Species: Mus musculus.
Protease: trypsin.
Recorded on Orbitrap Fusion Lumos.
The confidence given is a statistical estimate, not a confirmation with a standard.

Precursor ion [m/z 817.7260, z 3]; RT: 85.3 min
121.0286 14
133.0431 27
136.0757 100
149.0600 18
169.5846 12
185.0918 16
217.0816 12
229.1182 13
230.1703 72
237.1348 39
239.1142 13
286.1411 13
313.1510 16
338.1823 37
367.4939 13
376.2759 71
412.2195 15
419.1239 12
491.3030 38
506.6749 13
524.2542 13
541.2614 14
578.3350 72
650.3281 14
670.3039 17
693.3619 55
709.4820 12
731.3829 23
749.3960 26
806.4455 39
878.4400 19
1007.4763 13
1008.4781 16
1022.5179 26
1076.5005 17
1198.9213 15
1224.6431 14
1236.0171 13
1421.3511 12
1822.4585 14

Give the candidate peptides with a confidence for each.
VHTPSGAVEEC(+57.02)YVSELDSDK(+229.16)
Probability correct: 99%
Alternative assignments: nothing close

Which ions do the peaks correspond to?
mz,ion
133.0431,imm(C(cam))
136.0757,imm(Y)
185.0918,internal PS
217.0816,internal SE
229.1182,internal VE
230.1703,whole tag
237.1348,b2
239.1142,internal HT
286.1411,internal TPS
313.1510,internal PSGA
338.1823,b3
376.2759,y1
412.2195,internal PSGAV
419.1239,internal EEC(+57.02)
491.3030,y2
541.2614,internal PSGAVE
578.3350,y3
650.3281,b7
693.3619,y4
731.3829,b8-18
749.3960,b8
806.4455,y5
878.4400,b9
1007.4763,b10
1008.4781,b10 M+1
1022.5179,y7

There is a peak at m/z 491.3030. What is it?
Ion: y2. m/z: 491.3030. Corresponds to the last 2 residues (DK), charge 1+.

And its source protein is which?
Filamin-C (Flnc, Q8VHX6), residues 2445 to 2464.

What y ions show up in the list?
y1, y2, y3, y4, y5 and y7.

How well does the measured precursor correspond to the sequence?
The error is +3.6 ppm, given a calculated m/z of 817.7231.